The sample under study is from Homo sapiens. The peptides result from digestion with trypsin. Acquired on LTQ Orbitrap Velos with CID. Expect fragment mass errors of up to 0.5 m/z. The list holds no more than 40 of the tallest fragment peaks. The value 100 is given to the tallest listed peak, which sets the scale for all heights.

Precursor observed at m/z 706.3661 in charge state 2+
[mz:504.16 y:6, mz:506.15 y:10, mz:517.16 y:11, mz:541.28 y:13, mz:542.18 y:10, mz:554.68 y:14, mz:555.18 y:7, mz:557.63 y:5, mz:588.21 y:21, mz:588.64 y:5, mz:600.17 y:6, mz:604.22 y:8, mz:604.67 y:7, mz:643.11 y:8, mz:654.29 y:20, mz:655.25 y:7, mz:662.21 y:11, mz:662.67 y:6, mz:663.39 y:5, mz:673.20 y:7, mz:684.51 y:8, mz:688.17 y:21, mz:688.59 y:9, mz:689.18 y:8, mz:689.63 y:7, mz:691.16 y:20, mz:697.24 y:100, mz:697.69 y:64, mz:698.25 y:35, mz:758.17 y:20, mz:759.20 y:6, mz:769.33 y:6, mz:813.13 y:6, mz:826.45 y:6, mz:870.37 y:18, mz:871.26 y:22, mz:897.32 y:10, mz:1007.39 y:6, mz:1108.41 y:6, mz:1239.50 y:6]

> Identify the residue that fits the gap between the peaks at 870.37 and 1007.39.
The difference is 137.02, which corresponds to histidine (H), residue mass 137.06.

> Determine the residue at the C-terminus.
K, that is, lysine.

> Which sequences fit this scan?
CTVTHTDLPSPLK
Confidence: 0.99
Also possible: -

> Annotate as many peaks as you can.
p-H2O++ = 697.24; b8 = 871.26; b7 = 758.17; y6 = 654.29; y8 = 870.37; y10++ = 554.68; y5 = 541.28; b6 = 643.11; y11++ = 604.22; y6 isotope = 655.25; y9++ = 504.16; b7 isotope = 759.20; y7 = 769.33; y9 = 1007.39; y10 = 1108.41

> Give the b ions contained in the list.
b6, b7 and b8.

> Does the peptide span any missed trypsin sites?
Missed sites: 0.